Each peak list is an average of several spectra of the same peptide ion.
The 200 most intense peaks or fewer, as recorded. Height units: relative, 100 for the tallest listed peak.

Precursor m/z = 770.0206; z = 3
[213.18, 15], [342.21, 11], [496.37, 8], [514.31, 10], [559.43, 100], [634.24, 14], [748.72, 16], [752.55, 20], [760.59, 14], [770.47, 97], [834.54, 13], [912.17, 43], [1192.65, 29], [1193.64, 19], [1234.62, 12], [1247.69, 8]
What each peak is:
- 559.43: y5
- 912.17: y16++
- 1192.65: y10
- 1193.64: y10 13C
Rank 1: VETGVEEGDTVSMHYDPMIAK (uncertain, 60%)

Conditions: Derived from Zea mays. Fragmented by HCD. MS2 resolution: low (0.5 m/z tolerance).